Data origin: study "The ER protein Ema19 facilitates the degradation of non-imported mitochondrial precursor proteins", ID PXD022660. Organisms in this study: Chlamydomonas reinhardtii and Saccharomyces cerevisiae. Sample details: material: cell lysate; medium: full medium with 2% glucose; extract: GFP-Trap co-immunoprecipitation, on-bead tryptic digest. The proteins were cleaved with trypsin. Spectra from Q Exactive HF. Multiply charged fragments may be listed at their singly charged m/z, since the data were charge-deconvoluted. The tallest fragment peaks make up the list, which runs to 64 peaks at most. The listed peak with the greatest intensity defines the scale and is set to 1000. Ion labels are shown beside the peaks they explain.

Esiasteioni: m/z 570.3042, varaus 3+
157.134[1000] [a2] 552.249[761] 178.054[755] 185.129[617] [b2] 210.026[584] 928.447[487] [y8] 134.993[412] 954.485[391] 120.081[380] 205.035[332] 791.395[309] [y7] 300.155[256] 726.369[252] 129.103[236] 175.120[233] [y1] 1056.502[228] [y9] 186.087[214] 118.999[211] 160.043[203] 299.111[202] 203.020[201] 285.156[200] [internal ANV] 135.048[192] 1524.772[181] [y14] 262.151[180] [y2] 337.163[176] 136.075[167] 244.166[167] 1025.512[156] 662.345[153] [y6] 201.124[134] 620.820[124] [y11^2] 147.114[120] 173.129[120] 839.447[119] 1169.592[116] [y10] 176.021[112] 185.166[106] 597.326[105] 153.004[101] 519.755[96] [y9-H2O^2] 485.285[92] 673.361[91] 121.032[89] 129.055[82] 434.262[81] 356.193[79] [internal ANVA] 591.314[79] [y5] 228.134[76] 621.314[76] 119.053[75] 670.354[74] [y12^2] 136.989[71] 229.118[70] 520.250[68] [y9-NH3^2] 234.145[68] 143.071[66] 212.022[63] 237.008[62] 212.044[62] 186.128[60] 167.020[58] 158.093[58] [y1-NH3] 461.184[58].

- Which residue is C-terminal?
  Arginine [R].

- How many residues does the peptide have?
  16 residues long.

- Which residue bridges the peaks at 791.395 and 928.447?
  The difference is 137.052, which corresponds to histidine (H), residue mass 137.059.

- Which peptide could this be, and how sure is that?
  ALANVALQHEASLESR, 0.99